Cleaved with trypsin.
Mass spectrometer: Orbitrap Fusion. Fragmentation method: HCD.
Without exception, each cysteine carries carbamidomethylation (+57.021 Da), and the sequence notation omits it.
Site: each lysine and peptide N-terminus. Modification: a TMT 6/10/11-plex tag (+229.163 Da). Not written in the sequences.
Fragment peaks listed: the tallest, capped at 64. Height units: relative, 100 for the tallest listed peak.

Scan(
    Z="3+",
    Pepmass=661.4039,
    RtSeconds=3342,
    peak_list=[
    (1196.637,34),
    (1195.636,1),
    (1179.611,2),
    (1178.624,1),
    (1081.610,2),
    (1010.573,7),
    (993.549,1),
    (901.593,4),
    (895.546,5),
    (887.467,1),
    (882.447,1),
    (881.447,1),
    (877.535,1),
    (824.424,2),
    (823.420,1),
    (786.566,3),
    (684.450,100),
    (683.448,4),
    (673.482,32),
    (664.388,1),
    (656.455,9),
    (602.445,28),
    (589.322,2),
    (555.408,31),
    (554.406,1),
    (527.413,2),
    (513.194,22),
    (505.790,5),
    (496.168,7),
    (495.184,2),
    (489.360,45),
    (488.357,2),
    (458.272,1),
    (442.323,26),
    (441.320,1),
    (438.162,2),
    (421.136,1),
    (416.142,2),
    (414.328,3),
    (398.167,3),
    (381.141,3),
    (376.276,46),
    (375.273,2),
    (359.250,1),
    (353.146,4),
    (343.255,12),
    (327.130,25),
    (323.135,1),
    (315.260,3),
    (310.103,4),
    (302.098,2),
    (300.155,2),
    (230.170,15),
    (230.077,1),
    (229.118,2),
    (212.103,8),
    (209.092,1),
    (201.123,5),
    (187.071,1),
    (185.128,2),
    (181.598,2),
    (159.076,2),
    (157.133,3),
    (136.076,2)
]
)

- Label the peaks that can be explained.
  376.276 -> y1, 489.360 -> y2, 602.445 -> y3, 673.482 -> y4, 786.566 -> y5, 901.593 -> y6, 343.255 -> b1, 442.323 -> b2, 555.408 -> b3, 684.450 -> b4, 895.546 -> b6, 1010.573 -> b7, 1081.610 -> b8, 1196.637 -> b9, 359.250 -> y1-NH3, 656.455 -> y4-NH3, 877.535 -> b6-H2O, 993.549 -> b7-NH3, 1178.624 -> b9-H2O, 1179.611 -> b9-NH3, 315.260 -> a1, 414.328 -> a2, 527.413 -> a3, 157.133 -> internal-IA-CO, 159.076 -> internal-DA-CO, 185.128 -> internal-IA, 187.071 -> internal-DA, 201.123 -> internal-DI-CO, 212.103 -> internal-PN, 229.118 -> internal-DI, 230.077 -> internal-ND, 300.155 -> internal-ADI, 302.098 -> internal-DAD, 327.130 -> internal-PND, 398.167 -> internal-PNDA, 416.142 -> internal-NDAD, 513.194 -> internal-PNDAD, 230.170 -> tag ion

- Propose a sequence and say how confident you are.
    LVLEPNDADIALLK, 0.99

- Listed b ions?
  b1, b2, b3, b4, b6, b7, b8 and b9.

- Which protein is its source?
  Plasminogen (Plg, Q01177), residues 659 to 672.

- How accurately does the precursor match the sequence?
  Calculated m/z: 661.4028; error: +1.7 ppm.

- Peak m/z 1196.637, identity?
  The identity of the m/z 1196.637 peak is b9: the first 9 residues (LVLEPNDAD), charge 1+.